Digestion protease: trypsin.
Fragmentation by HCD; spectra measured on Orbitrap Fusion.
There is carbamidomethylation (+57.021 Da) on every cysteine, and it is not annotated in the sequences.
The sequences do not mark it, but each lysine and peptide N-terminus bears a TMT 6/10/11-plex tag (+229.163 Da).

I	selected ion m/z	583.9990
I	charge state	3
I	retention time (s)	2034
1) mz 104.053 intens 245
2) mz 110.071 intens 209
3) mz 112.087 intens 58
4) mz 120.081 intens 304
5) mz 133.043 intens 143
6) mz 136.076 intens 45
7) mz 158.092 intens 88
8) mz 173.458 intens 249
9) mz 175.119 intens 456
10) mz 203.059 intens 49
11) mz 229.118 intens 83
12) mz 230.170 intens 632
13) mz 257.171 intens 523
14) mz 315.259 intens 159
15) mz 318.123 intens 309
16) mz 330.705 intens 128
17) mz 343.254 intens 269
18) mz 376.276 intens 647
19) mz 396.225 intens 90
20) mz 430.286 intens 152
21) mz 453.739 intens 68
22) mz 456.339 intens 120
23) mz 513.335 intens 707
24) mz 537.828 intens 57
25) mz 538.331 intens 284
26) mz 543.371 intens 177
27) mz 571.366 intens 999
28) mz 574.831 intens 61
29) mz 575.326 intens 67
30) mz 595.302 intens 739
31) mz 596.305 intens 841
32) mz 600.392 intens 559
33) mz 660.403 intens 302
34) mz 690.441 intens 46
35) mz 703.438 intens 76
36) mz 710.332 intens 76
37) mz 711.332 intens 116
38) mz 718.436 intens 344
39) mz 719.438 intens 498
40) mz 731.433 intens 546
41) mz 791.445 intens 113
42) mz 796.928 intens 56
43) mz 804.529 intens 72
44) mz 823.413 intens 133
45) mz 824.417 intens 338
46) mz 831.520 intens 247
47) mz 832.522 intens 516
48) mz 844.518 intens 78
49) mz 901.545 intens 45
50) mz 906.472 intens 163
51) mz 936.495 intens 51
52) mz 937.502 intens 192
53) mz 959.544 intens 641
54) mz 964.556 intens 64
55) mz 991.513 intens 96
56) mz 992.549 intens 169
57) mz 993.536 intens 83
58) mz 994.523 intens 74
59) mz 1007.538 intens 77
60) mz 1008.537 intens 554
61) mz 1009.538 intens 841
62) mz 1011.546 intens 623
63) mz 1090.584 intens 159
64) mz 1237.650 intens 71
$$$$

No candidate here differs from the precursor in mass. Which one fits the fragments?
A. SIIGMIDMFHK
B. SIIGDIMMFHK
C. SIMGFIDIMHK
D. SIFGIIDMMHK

The answer is A, SIIGMIDMFHK. Compare the matched b and y ions: 17 for A, 13 for B, 6 for C and 5 for D.

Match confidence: 0.98
What each peak is:
595.302 → y8-H2O++
513.335 → y2
376.276 → y1
959.544 → b7
230.170 → whole tag
600.392 → b4
731.433 → b5
257.171 → y2++
120.081 → Imm-F
660.403 → y3
104.053 → Imm-M
110.071 → Imm-H
543.371 → b3
906.472 → y5
1090.584 → b8
430.286 → b2
330.705 → y3++
791.445 → y4
396.225 → y4++
844.518 → b6
703.438 → a5
1237.650 → b9
453.739 → y5++
Probably mixed in: LLDFLCR, 2+, precursor 583.33. Ions: y1 175.119, b2 456.339, b3 571.366, y5 710.332, b4 718.436, y6 823.413, b5 831.520